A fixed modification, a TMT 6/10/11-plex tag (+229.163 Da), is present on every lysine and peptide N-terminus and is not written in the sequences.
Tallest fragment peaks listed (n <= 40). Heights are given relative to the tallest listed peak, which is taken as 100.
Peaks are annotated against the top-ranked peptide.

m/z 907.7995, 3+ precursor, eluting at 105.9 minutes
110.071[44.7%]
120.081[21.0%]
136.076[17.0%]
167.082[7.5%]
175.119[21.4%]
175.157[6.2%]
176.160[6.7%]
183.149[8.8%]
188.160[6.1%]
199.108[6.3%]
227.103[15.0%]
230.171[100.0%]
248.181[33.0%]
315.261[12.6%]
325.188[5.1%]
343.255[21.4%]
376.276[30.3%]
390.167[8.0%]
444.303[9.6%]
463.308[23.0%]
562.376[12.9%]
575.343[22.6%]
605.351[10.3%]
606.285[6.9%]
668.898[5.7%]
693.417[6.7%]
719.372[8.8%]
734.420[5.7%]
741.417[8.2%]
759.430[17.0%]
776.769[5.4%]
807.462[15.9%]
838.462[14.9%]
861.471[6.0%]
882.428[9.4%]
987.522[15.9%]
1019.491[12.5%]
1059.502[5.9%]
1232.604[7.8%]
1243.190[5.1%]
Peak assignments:
m/z 175.119: y1 +R
m/z 606.285: y6
m/z 719.372: y7 +I
m/z 882.428: y8 +Y
m/z 1019.491: y9 +H
m/z 1232.604: y11 +NV
m/z 343.255: b1 +L
m/z 444.303: b2 +T
m/z 575.343: b3 +M
m/z 759.430: b5 +PS
m/z 987.522: b7 +PM
m/z 741.417: b5-18
m/z 315.261: a1
m/z 199.108: int(PE-28)
m/z 227.103: int(PE)
m/z 390.167: int(PEY)
m/z 110.071: immonium H
m/z 136.076: immonium Y
m/z 230.171: tag ion
Peptide: LTMPSPMPEYLNVHYIGESASR [90%]
Chemical formula: C118[13C]4H190N29[15N]O36S2 | Monoisotopic mass: 2720.3505 Da | Error: +9.6 ppm | Share of listed intensity explained: 60% | Backbone bonds with an ion: 11 of 21 | Protein: Nuclear receptor subfamily 2 group C member 1 (NR2C1, P13056) | Order not fixed by the main ion series: P4-S5, P6-M7, P8-L11, N12-V13, G17-S21

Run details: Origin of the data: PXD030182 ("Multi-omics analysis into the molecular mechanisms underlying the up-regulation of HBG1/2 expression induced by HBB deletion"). Taxon: Homo sapiens. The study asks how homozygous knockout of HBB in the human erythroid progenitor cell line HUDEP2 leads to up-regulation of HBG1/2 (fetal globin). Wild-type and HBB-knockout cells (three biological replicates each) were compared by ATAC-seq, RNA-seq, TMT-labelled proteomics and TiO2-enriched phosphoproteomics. Sample conditions: strain: HUDEP2; material: cells; mixed conditions: wild type and HBB knockout. Enzyme: trypsin. Peptides were fragmented with HCD and the spectra were recorded on LTQ Orbitrap.